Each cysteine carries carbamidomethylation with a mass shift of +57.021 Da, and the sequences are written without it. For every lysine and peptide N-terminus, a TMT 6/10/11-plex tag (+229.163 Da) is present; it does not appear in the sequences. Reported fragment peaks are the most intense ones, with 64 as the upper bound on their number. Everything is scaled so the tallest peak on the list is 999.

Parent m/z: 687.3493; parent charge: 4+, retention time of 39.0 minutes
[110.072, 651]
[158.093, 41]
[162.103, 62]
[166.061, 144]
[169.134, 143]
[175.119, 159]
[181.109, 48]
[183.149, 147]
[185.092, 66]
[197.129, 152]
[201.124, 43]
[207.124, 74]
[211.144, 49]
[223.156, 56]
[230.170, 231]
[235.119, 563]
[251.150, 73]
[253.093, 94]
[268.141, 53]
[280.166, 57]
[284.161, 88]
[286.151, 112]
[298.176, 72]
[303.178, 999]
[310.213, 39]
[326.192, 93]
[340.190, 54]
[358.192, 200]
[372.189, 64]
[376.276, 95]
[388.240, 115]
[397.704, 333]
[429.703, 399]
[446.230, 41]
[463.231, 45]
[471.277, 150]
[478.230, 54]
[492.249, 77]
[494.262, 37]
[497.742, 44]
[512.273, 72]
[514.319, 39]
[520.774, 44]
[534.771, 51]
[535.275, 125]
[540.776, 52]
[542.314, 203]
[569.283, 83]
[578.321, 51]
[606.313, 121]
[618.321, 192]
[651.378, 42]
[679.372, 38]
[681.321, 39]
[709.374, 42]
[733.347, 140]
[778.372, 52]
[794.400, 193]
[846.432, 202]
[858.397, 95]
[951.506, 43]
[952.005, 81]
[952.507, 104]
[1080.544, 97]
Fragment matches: 110.072 -> imm H, 158.093 -> y1-NH3, 169.134 -> int PV-CO, 175.119 -> y1, 183.149 -> int PI-CO, 185.092 -> int SP, 197.129 -> int PV, 201.124 -> int IS, 207.124 -> int PH-CO, 211.144 -> int PI, 223.156 -> int HL-CO, 230.170 -> whole tag, 235.119 -> int PH, 251.150 -> int HL, 253.093 -> int HD, 280.166 -> int PIS-H2O, 284.161 -> int SPV, 286.151 -> y2-NH3, 298.176 -> int PIS, 303.178 -> y2, 310.213 -> int PVL, 372.189 -> b5++, 388.240 -> b2, 429.703 -> b6++, 463.231 -> int HDPI, 471.277 -> b3-CH4SO, 478.230 -> b7++, 492.249 -> y8++, 512.273 -> int PVLSD, 534.771 -> b8++, 535.275 -> b3, 540.776 -> y9++, 542.314 -> b4-CH4SO, 569.283 -> b9-H2O++, 578.321 -> a4, 606.313 -> b4, 618.321 -> y5, 679.372 -> b5-CH4SO, 733.347 -> y6, 794.400 -> b6-CH4SO, 846.432 -> y7, 858.397 -> b6, 1080.544 -> y9
Rank 1: SAM(+15.99)AHDPISPVLSDPHLDTVDQR
Probability correct: 0.99
Chemical formula: C114[13C]4H189N32[15N]O40S | Precursor error: +3.1 ppm | Share of listed intensity explained: 79% | Cleavages seen: 14 of 22 | Source protein: Glycosaminoglycan xylosylkinase (Fam20b, Q8VCS3) | Residues: 356-378 | Stretches of unproven order: S1-A2, S9-D14, T19-D21

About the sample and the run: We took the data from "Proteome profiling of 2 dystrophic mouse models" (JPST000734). Sample origin: Mus musculus. Conditions of this sample: strain: C57BL/6 background; material: tibialis anterior muscle; health: mixed: healthy and Duchenne muscular dystrophy models; time: 80 weeks of age; multiplexed genotypes: wild type, mdx, mdx52 (3 mice each); fraction: IEF fraction 45. Proteolytic enzyme: trypsin. MS2 spectra: HCD, acquired on Q Exactive.